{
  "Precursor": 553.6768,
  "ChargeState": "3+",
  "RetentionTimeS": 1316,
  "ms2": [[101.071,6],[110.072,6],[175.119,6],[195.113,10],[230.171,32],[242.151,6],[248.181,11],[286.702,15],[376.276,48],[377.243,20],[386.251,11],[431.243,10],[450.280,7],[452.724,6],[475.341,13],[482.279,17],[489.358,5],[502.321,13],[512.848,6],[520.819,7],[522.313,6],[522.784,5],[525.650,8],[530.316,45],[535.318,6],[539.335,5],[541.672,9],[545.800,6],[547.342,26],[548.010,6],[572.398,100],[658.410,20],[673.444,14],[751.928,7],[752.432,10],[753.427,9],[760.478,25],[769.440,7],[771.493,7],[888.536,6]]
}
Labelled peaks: 376.28 -> y1+, 475.34 -> y2+, 572.40 -> y3+, 286.70 -> y3++, 673.44 -> y4+, 760.48 -> y5+, 888.54 -> y6+, 658.41 -> b4+, 771.49 -> b5+, 386.25 -> b5++, 450.28 -> b6++, 377.24 -> b5-H2O++, 535.32 -> b8-H2O++, 242.15 -> internal IQ, 101.07 -> Q immonium, 230.17 -> intact tag
Leading candidate: SNVK(tmt)IQSTPVK(tmt) - 0.99
Modifications: a TMT 6/10/11-plex tag on K4 and a TMT 6/10/11-plex tag on K11 | Calculated mass: 1658.0133 Da | Error: -2.8 ppm | Share of listed intensity explained: 58% | Bond coverage: 7 of 10 | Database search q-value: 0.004 | Species: Mus musculus | Measured neutral mass: 1658.009 Da | Order taken from the database: S1-K4

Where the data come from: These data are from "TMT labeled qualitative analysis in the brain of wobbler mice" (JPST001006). The material is from Mus musculus. Sample conditions: material: brain; tmt mix: wobbler and wild type; fraction: 12. The sample was digested using trypsin. Acquisition instrument: Q Exactive.